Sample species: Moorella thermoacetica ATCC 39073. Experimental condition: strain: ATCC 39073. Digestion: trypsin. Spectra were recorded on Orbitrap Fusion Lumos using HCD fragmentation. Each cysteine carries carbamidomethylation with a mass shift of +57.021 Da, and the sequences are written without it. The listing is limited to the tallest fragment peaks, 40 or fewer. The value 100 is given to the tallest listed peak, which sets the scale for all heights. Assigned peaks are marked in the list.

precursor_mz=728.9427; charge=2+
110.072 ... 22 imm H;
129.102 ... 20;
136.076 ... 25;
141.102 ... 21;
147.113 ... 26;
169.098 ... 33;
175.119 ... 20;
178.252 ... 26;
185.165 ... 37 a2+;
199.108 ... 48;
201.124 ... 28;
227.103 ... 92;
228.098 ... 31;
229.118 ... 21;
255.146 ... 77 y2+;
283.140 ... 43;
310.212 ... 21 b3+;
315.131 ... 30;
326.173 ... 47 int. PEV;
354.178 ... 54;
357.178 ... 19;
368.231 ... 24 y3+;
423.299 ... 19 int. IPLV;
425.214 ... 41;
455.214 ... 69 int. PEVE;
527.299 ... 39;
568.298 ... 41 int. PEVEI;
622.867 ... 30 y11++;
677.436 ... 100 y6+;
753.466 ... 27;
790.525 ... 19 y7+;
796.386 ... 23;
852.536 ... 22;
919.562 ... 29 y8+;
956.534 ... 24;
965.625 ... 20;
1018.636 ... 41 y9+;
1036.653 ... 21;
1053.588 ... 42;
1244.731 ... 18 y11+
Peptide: VLPEVEIPLVIHV
Match confidence: secure
Modified residues: none
Calculated mass: 1455.8701 Da
Error: +0.5 ppm
Share of listed intensity explained: 43%
Bond coverage: 8 of 12
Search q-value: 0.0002
Neutral mass: 1455.871 Da
Residues the ladder does not order: V1-L2, P8-V10, H12-V13